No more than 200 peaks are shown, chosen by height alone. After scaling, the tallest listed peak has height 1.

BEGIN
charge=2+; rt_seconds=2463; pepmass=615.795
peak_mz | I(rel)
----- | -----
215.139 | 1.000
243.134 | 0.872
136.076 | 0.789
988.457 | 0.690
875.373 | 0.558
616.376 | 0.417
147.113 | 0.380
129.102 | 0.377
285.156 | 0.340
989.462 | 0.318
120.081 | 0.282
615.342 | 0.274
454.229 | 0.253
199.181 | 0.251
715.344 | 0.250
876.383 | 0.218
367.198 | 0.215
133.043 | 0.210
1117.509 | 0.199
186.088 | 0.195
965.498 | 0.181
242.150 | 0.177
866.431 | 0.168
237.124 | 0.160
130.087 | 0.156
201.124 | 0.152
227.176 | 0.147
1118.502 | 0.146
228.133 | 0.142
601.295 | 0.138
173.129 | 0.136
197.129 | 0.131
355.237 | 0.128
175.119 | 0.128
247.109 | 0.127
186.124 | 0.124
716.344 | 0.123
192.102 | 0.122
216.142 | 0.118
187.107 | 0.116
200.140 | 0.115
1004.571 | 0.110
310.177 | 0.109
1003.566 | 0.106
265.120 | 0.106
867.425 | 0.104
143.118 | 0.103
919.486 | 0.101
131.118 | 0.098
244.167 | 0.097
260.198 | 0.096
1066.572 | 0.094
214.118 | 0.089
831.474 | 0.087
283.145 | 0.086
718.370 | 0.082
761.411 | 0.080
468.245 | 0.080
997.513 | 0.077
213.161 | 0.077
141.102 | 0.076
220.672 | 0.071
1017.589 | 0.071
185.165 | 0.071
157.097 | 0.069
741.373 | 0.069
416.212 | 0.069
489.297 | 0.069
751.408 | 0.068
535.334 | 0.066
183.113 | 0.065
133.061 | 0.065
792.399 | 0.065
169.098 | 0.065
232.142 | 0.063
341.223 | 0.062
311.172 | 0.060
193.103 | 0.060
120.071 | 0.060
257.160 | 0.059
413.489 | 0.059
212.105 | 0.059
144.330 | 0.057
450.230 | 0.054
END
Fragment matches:
- 215.139: a2
- 243.134: b2
- 136.076: Imm-Y
- 988.457: y8
- 875.373: y7
- 147.113: y1
- 129.102: y1-H2O
- 989.462: y8 iso1
- 120.081: Imm-F
- 454.229: y4
- 715.344: y6
- 876.383: y7 iso1
- 367.198: y3
- 133.043: Imm-C(cam)
- 1117.509: y9
- 130.087: y1-NH3
- 601.295: y5
- 716.344: y6 iso1
- 216.142: a2 iso1
- 310.177: y2
Peptide: LELC[Carbamidomethyl]NFSGYK 0.99
Mods: carbamidomethylation on C4 | Elemental formula: C55H83N13O17S | Monoisotopic mass: 1229.5751 Da | Matched intensity: 51% | Backbone bonds with an ion: 9 of 9 | Residues the ladder does not order: none

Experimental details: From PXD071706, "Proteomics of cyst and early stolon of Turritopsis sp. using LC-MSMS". Proteomic comparison of mechanical injury-induced cysts and early stolons of the immortal jellyfish Turritopsis sp., focusing on extracellular signal sensing and translation initiation. Three biological replicates of each stage were analysed label-free. Cysts and early stolons lysed, reduced/alkylated, proteolytically digested and cleaned up; label-free LC-MS/MS on an Orbitrap instrument; data processed in Proteome Discoverer. Sample details: organism: Turritopsis sp; material: early stolon; treatment: mechanical injury. Digestion enzyme: trypsin. How were the spectra acquired? On LTQ Orbitrap, using HCD.